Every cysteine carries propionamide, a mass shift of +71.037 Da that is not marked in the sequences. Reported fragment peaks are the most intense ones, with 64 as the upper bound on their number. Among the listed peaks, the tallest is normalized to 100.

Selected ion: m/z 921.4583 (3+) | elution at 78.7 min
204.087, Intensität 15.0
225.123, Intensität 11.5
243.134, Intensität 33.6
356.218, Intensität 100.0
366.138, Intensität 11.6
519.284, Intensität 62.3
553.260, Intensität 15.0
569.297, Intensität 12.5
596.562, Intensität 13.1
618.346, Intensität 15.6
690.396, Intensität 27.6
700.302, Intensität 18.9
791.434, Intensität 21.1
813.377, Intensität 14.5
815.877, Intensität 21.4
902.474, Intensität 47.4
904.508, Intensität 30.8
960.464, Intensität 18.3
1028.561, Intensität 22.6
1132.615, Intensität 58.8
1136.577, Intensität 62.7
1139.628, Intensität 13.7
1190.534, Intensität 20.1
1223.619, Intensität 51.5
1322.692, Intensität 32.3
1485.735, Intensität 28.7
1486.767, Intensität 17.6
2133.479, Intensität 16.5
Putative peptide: FNRYPLIIDPSGQATEFIM[+15.9949]NEYK (prob. 0.90)
Share of listed intensity explained: 27% | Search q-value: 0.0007 | From protein: Cytoplasmic dynein 1 heavy chain 1 (DYNC1H1, E1BDX8) | Protein's organism: Bos taurus | Neutral mass: 2761.353 Da
Peak identities: y4 = 553.260, y5 = 700.302, b6 = 791.434, y6 = 813.377, y14^2+ = 815.877, b7 = 904.508, y7 = 960.464, b9 = 1132.615, y9 = 1190.534

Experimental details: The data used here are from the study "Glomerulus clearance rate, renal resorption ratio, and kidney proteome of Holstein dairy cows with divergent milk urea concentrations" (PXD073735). Taxonomy: Bos taurus. Sample details: strain: German Holstein; material: kidney cortex and medulla; medium: total mixed ration, 15% crude protein. The protein sample was treated with trypsin for digestion. Instrument: Q Exactive HF.